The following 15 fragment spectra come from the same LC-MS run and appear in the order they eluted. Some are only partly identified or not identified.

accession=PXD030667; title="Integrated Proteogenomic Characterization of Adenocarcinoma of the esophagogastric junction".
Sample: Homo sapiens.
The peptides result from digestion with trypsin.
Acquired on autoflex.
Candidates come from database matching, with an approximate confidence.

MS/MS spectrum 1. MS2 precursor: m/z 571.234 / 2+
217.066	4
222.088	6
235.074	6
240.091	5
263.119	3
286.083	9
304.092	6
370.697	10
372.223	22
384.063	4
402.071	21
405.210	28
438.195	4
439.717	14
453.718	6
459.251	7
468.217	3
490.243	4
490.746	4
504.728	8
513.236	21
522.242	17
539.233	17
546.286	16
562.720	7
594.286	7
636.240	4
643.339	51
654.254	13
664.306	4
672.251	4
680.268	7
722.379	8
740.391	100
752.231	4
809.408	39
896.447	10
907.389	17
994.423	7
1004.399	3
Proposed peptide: M[Oxidation]SS[Phospho]PPSSPQK
Confidence in the match: 99%
Chemical formula: C43H73N12O20PS; Calculated mass: 1140.4522 Da; Protein: Fibronectin type-III domain-containing protein 3A (FNDC3A, Q9Y2H6)
Peak assignments: [(372.22, "y3"), (459.25, "y4"), (546.29, "y5"), (643.34, "y6"), (740.39, "y7"), (370.70, "y7 2+"), (907.39, "y8"), (994.42, "y9"), (235.07, "b2"), (402.07, "b3"), (722.38, "y7-H2O"), (809.41, "y8-H3PO4"), (405.21, "y8-H3PO4 2+"), (896.45, "y9-H3PO4"), (217.07, "b2-H2O"), (304.09, "b3-H3PO4"), (384.06, "b3-H2O"), (752.23, "b7-H2O"), (522.24, "parent-H3PO4 2+"), (539.23, "parent-CH4SO 2+"), (562.72, "parent-NH3 2+"), (594.29, "internal PPSSPQ")]

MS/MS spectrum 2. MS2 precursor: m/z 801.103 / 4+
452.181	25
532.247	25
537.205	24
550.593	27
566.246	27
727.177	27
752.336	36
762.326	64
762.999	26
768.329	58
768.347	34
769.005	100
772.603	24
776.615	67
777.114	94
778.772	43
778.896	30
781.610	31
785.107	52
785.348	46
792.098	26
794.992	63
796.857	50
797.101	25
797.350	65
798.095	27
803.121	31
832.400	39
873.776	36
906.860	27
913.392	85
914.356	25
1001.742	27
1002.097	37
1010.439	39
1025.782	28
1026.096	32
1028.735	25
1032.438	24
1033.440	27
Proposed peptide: KAEESMGIGSEEKPGTGRDEAEM[Oxidation]S[Phospho]PVVER
Confidence in the match: 15%
Alternative assignments: KAEESMGIGSEEKPGT[Phospho]GRDEAEM[Oxidation]SPVVER (15%); KAEES[Phospho]MGIGSEEKPGTGRDEAEM[Oxidation]SPVVER (10%)
Positional isomers that this scan does not fully resolve.
Peak assignments (top candidate): [(913.39, "y7"), (1033.44, "y18-NH3 2+"), (776.62, "parent-H3PO4 4+"), (785.11, "parent-CH4SO 4+"), (796.86, "parent-NH3 4+"), (797.10, "parent-NH3 4+ iso1"), (797.35, "parent-NH3 4+ iso2")]

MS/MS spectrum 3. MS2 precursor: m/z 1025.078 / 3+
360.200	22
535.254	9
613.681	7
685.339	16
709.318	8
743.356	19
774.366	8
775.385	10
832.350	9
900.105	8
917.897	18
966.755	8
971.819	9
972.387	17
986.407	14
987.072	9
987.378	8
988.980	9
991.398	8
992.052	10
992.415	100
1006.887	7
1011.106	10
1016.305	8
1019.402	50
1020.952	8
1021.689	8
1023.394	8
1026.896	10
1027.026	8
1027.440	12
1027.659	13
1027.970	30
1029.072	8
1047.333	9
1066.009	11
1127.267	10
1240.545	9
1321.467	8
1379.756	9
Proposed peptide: AS[Phospho]PSSPGRQDS[Phospho]DEDDGPQRVEEVDQGR
Confidence in the match: 15%
Alternative assignments: AS[Phospho]PSS[Phospho]PGRQDSDEDDGPQRVEEVDQGR (15%); ASPSS[Phospho]PGRQDS[Phospho]DEDDGPQRVEEVDQGR (10%); AS[Phospho]PS[Phospho]SPGRQDSDEDDGPQRVEEVDQGR (5%)
Positional isomers that this scan does not fully resolve.
Peak assignments (top candidate): [(360.20, "y3"), (685.34, "y12 2+"), (992.42, "parent-H3PO4 3+"), (1019.40, "parent-NH3 3+")]

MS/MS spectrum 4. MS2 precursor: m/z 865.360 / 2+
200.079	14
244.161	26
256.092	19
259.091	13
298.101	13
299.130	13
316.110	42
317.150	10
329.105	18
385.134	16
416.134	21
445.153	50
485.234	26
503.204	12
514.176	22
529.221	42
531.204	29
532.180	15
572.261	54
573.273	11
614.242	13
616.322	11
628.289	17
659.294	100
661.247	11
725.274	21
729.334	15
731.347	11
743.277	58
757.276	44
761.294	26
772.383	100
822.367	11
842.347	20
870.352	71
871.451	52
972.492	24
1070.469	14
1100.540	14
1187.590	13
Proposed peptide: [Acetyl]-SEGESQTVLSSGS[Phospho]DPK
Confidence in the match: 90%
Alternative assignments: [Acetyl]-SEGESQTVLSS[Phospho]GSDPK (10%)
Positional isomers that this scan does not fully resolve.
Chemical formula: C66H109N18O34P; Calculated mass: 1728.7091 Da; Protein: Nuclear receptor-binding protein (NRBP1, Q9UHY1)
Peak assignments (top candidate): [(244.16, "y2"), (757.28, "y7"), (870.35, "y8"), (1070.47, "y10"), (259.09, "b2"), (316.11, "b3"), (445.15, "b4"), (532.18, "b5"), (761.29, "b7"), (485.23, "y5-H3PO4"), (572.26, "y6-H3PO4"), (659.29, "y7-H3PO4"), (772.38, "y8-H3PO4"), (871.45, "y9-H3PO4"), (972.49, "y10-H3PO4"), (1100.54, "y11-H3PO4"), (1187.59, "y12-H3PO4"), (298.10, "b3-H2O"), (514.18, "b5-H2O"), (743.28, "b7-H2O"), (842.35, "b8-H2O")]

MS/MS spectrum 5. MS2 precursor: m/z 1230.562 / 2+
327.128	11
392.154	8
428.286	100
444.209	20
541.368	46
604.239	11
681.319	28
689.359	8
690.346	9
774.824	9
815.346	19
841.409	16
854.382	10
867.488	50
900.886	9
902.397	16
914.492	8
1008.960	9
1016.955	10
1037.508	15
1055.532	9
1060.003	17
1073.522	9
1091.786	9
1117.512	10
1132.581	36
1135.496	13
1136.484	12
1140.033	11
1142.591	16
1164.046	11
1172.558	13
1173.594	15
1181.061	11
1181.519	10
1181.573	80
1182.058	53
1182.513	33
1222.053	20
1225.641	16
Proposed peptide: LDNTPAS[Phospho]PPRS[Phospho]PAEPNDIPIAK
Confidence in the match: 60%
Peak assignments: [(428.29, "y4"), (541.37, "y5"), (867.49, "y8"), (841.41, "y15 2+"), (1008.96, "y18 2+"), (444.21, "b4"), (681.32, "b7-H3PO4"), (1181.57, "parent-H3PO4 2+"), (1222.05, "parent-NH3 2+"), (327.13, "internal PND")]

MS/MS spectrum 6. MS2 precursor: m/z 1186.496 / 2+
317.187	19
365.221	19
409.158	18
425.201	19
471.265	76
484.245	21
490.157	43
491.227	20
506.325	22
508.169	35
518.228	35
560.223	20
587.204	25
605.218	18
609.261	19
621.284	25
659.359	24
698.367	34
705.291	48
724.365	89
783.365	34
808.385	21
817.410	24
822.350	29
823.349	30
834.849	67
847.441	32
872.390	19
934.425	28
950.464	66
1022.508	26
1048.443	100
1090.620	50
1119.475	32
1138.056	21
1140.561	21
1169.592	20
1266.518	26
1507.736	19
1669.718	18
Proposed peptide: SAM[Oxidation]DSPVPASM[Oxidation]FAPEPSS[Phospho]PGAAR
Confidence in the match: 75%
Alternative assignments: SAM[Oxidation]DSPVPASM[Oxidation]FAPEPS[Phospho]SPGAAR (15%)
Positional isomers that this scan does not fully resolve.
Protein: GTP-binding protein 1 (GTPBP1, O00178)
Peak assignments (top candidate): [(317.19, "y3"), (471.27, "y5"), (822.35, "y8"), (1048.44, "y10"), (1119.48, "y11"), (834.85, "y16 2+"), (508.17, "b5"), (605.22, "b6"), (872.39, "b9"), (724.37, "y8-H3PO4"), (950.46, "y10-H3PO4"), (490.16, "b5-H2O"), (587.20, "b6-H2O"), (808.39, "b9-CH4SO"), (823.35, "y8 iso1")]

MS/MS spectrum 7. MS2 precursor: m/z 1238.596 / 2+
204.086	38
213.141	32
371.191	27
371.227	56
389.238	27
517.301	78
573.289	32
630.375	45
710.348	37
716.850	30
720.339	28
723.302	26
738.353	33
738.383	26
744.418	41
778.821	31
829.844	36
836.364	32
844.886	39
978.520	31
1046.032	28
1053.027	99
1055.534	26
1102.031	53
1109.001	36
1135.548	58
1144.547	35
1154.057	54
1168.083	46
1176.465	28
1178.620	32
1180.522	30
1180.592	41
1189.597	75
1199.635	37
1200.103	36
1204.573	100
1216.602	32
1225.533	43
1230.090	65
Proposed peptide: ATTPPNQGRPDS[Phospho]PVYANLQELK
Confidence in the match: 99%
Chemical formula: C104H167N30O38P; Calculated mass: 2475.1795 Da; Protein: Rho GTPase-activating protein 12 (ARHGAP12, Q8IWW6)
Peak assignments: [(389.24, "y3"), (517.30, "y4"), (630.38, "y5"), (744.42, "y6"), (978.52, "y8"), (1102.03, "y19 2+"), (371.19, "b4"), (710.35, "b7"), (1135.55, "b11"), (1109.00, "b20 2+"), (371.23, "y3-H2O"), (1053.03, "y19-H3PO4 2+"), (1204.57, "b12-H3PO4"), (1189.60, "parent-H3PO4 2+"), (1230.09, "parent-NH3 2+")]

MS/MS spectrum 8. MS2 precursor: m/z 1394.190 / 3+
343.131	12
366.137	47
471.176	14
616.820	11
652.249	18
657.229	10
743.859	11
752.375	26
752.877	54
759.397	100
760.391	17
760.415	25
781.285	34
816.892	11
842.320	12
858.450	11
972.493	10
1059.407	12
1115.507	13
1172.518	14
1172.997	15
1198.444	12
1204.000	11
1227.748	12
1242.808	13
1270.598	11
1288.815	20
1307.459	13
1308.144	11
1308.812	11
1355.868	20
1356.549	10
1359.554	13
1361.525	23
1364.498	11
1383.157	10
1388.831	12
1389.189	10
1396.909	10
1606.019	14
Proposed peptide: EETEYEYS[Phospho]GS[Phospho]EEEDDSHGEEGEPSSIM[Oxidation]NVPGESTLR
Confidence in the match: 30%
Alternative assignments: EETEYEY[Phospho]SGS[Phospho]EEEDDSHGEEGEPSSIM[Oxidation]NVPGESTLR (10%); EETEYEY[Phospho]S[Phospho]GSEEEDDSHGEEGEPSSIM[Oxidation]NVPGESTLR (5%)
Positional isomers that this scan does not fully resolve.
Peak assignments (top candidate): [(759.40, "y7"), (972.49, "y9"), (616.82, "y11 2+"), (752.38, "y14 2+"), (816.89, "y15 2+"), (1172.52, "y22 2+"), (652.25, "b5"), (781.29, "b6"), (743.86, "y14-NH3 2+"), (471.18, "b4-H2O"), (1361.53, "parent-H3PO4 3+")]

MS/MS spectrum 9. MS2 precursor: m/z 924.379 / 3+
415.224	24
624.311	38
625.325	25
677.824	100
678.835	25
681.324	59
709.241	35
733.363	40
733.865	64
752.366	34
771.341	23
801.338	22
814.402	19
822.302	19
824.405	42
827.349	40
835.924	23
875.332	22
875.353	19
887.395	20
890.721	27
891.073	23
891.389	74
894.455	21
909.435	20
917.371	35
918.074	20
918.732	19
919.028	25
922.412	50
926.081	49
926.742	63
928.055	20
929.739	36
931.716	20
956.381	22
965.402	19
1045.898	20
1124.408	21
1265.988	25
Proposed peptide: T[Phospho]HTDSS[Phospho]EKELEPEAAEEALENGPK
Confidence in the match: 25%
Alternative assignments: T[Phospho]HTDS[Phospho]SEKELEPEAAEEALENGPK (20%); T[Phospho]HT[Phospho]DSSEKELEPEAAEEALENGPK (10%)
Positional isomers that this scan does not fully resolve.
Peak assignments (top candidate): [(415.22, "y4"), (677.82, "y13 2+"), (709.24, "b11 2+"), (822.30, "b13 2+")]

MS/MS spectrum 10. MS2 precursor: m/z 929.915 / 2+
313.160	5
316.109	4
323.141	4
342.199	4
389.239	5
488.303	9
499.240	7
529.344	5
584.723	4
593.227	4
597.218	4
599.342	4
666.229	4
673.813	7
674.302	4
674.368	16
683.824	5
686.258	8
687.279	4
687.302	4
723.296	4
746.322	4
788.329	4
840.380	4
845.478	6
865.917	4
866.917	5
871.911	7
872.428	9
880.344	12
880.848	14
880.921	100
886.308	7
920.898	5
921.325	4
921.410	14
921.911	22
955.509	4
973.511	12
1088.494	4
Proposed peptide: RSS[Phospho]WSSDEGIGEVLEK
Confidence in the match: 50%
Alternative assignments: RS[Phospho]SWSSDEGIGEVLEK (40%)
Positional isomers that this scan does not fully resolve.
Protein: Transmembrane protein 94 (TMEM94, Q12767)
Peak assignments (top candidate): [(389.24, "y3"), (488.30, "y4"), (674.37, "y6"), (973.51, "y9"), (597.22, "b4"), (886.31, "b7"), (593.23, "b10 2+"), (686.26, "b12 2+"), (599.34, "y5-H2O"), (955.51, "y9-H2O"), (313.16, "b3-H3PO4"), (499.24, "b4-H3PO4"), (666.23, "b5-H2O"), (788.33, "b7-H3PO4"), (880.92, "parent-H3PO4 2+"), (920.90, "parent-H2O 2+"), (342.20, "internal EVL")]

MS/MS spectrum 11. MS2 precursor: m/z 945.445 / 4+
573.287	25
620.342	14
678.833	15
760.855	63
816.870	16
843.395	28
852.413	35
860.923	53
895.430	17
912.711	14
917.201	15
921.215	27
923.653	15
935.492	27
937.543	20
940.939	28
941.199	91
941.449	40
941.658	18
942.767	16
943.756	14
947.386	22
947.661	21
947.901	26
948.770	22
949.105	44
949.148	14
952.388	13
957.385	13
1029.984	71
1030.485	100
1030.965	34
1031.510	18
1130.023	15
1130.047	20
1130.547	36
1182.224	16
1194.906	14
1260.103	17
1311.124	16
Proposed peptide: QAAKPPDLNPETEESIPSRSSPEGPDPPVLTEVS[Phospho]K
Confidence in the match: 35%
Alternative assignments: QAAKPPDLNPETEESIPSRSSPEGPDPPVLT[Phospho]EVSK (15%); QAAKPPDLNPETEESIPSRSS[Phospho]PEGPDPPVLTEVSK (5%)
Positional isomers that this scan does not fully resolve.
Peak assignments (top candidate): [(1029.98, "y19 2+"), (1130.05, "y21 2+"), (948.77, "y26 3+"), (935.49, "b9"), (760.86, "b14 2+"), (860.92, "b16 2+"), (1031.51, "y9-H2O"), (852.41, "b16-NH3 2+"), (940.94, "parent-H2O 4+"), (941.20, "parent-NH3 4+"), (941.45, "parent-NH3 4+ iso1"), (949.11, "y26 3+ iso1"), (1030.49, "y19 2+ iso1"), (1130.55, "y21 2+ iso1")]

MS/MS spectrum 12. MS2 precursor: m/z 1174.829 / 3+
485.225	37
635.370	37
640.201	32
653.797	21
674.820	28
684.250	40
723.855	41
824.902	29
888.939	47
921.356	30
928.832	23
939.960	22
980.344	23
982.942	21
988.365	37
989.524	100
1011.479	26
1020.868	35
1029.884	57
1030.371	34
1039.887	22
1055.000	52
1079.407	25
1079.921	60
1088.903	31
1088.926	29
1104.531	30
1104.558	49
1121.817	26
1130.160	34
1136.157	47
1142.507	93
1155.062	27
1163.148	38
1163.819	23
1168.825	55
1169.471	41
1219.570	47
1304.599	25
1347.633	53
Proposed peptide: RC[Carbamidomethyl]S[Phospho]VTS[Phospho]M[Oxidation]ESTVSSGTQTTVQDDPEQFEVIK
Confidence in the match: 35%
Alternative assignments: RC[Carbamidomethyl]S[Phospho]VTSM[Oxidation]ES[Phospho]TVSSGTQTTVQDDPEQFEVIK (30%); RC[Carbamidomethyl]S[Phospho]VT[Phospho]SM[Oxidation]ESTVSSGTQTTVQDDPEQFEVIK (10%); RC[Carbamidomethyl]S[Phospho]VTSM[Oxidation]EST[Phospho]VSSGTQTTVQDDPEQFEVIK (5%)
Positional isomers that this scan does not fully resolve.
Protein: Brefeldin A-inhibited guanine nucleotide-exchange protein 2 (ARFGEF2, Q9Y6D5)
Peak assignments (top candidate): [(635.37, "y5"), (989.52, "y8"), (1104.56, "y9"), (1219.57, "y10"), (1347.63, "y11"), (723.86, "y12 2+"), (824.90, "y14 2+"), (888.94, "y15 2+"), (1011.48, "y18 2+"), (1055.00, "y19 2+"), (1104.53, "y20 2+"), (1155.06, "y21 2+"), (684.25, "b5"), (988.37, "b17 2+"), (485.23, "b4-H3PO4"), (928.83, "b16-H2O 2+"), (1029.88, "b18-H2O 2+"), (1030.37, "b18-NH3 2+"), (1079.41, "b19-H2O 2+"), (1168.83, "parent-H2O 3+")]

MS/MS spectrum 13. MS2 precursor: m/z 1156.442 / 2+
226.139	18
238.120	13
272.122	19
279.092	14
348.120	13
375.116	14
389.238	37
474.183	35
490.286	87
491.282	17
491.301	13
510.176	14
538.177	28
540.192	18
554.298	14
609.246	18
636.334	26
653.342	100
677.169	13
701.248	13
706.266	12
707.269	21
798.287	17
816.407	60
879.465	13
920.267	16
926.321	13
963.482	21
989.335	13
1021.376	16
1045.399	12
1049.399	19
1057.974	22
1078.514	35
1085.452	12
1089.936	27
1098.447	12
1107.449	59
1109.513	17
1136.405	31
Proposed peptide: VGDSDYS[Phospho]DGEEDFYYTEIK
Confidence in the match: 95%
Chemical formula: C98H135N20O43P; Calculated mass: 2310.8730 Da; Protein: Zinc finger protein 704 (ZNF704, Q6ZNC4)
Peak assignments: [(389.24, "y3"), (490.29, "y4"), (653.34, "y5"), (816.41, "y6"), (963.48, "y7"), (1078.51, "y8"), (272.12, "b3"), (474.18, "b5"), (636.33, "y5-NH3"), (706.27, "b7-H3PO4"), (1136.41, "b11-H3PO4"), (1107.45, "parent-H3PO4 2+"), (375.12, "internal GDSD")]

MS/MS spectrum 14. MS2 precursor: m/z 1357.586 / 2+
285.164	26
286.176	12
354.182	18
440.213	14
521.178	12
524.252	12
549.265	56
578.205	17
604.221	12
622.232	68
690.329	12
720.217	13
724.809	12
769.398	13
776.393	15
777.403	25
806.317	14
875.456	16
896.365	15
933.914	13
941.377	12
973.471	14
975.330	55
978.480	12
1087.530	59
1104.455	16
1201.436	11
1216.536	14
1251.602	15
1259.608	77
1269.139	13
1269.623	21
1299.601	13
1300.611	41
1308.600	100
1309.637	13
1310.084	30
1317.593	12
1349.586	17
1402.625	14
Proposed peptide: RQS[Phospho]S[Phospho]TPSAPELGQQPDVNISEWK
Confidence in the match: 45%
Alternative assignments: RQS[Phospho]ST[Phospho]PSAPELGQQPDVNISEWK (45%); RQSS[Phospho]T[Phospho]PSAPELGQQPDVNISEWK (5%)
Positional isomers that this scan does not fully resolve.
Protein: Phosphorylase b kinase regulatory subunit beta (PHKB, Q93100)
Peak assignments (top candidate): [(549.27, "y4"), (776.39, "y6"), (875.46, "y7"), (1087.53, "y9"), (285.16, "b2"), (720.22, "b5"), (975.33, "b8"), (1201.44, "b10"), (973.47, "y8-NH3"), (354.18, "b3-H3PO4"), (521.18, "b4-H3PO4"), (622.23, "b5-H3PO4"), (806.32, "b7-H3PO4"), (1216.54, "b11-H3PO4"), (1308.60, "parent-H3PO4 2+"), (440.21, "internal QPDV")]

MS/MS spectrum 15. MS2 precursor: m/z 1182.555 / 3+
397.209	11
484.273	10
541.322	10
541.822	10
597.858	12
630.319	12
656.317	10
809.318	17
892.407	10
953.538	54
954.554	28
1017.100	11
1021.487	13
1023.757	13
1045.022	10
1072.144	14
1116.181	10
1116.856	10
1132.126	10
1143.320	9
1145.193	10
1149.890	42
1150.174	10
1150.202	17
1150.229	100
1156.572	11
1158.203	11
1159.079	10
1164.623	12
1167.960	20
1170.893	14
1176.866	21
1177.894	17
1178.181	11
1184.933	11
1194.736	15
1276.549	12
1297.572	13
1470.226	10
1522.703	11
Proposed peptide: ISENYSDKS[Phospho]DIENADESSSSILKPLISPAAER
Confidence in the match: 10%
Alternative assignments: ISENYSDKSDIENADESSS[Phospho]SILKPLISPAAER (10%); ISENYSDKSDIENADES[Phospho]SSSILKPLISPAAER (10%); ISENYS[Phospho]DKSDIENADESSSSILKPLISPAAER (10%)
Positional isomers that this scan does not fully resolve.
Peak assignments (top candidate): [(630.32, "y6"), (953.54, "y9"), (541.32, "y10 2+"), (1194.74, "y11"), (597.86, "y11 2+"), (1470.23, "y27 2+"), (809.32, "b7"), (1167.96, "b21-NH3 2+"), (1149.89, "parent-H3PO4 3+"), (1176.87, "parent-NH3 3+"), (541.82, "y10 2+ iso1"), (1150.23, "parent-H3PO4 3+ iso1")]